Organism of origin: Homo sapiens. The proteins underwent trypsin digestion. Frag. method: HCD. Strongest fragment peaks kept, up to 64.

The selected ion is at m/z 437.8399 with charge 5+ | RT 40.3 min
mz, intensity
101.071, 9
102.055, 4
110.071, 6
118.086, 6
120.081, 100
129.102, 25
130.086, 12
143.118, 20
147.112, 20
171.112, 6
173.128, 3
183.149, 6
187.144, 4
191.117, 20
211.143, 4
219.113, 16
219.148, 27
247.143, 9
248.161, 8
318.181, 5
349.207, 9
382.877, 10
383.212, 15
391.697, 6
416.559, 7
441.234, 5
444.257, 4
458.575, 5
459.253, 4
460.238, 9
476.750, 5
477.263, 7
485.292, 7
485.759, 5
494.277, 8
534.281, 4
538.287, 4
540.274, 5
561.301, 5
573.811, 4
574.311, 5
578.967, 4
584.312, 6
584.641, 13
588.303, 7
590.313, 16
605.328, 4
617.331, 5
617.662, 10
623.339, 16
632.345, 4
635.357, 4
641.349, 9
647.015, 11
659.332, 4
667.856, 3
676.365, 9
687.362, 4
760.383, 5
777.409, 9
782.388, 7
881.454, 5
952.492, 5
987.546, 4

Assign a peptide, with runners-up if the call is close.
VFAVSHGRESKPLTAQQTTK, probability 99%

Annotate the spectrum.
y1 = 147.112 | y2 = 248.161 | y3 = 349.207 | y4 = 477.263 | y5 = 605.328 | y6 = 676.365 | y7 = 777.409 | y9 = 987.546 | y9^2 = 494.277 | y15^3 = 561.301 | y16^3 = 590.313 | y17^3 = 623.339 | y18^3 = 647.015 | b2 = 247.143 | b3 = 318.181 | b6 = 641.349 | y1-H2O = 129.102 | y1-NH3 = 130.086 | y4-H2O = 459.253 | y4-NH3 = 460.238 | y5-NH3 = 588.303 | y6-NH3 = 659.332 | y7-NH3 = 760.383 | y9-NH3^2 = 485.759 | a2 = 219.148 | int. AV-CO = 143.118 | int. AV = 171.112 | int. PL-CO = 183.149 | int. FA-CO = 191.117 | int. PL = 211.143 | int. FA = 219.113 | immonium Q = 101.071 | immonium E = 102.055 | immonium H = 110.071 | immonium F = 120.081

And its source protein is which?
Fibronectin (FN1, P02751), residues 977 to 996.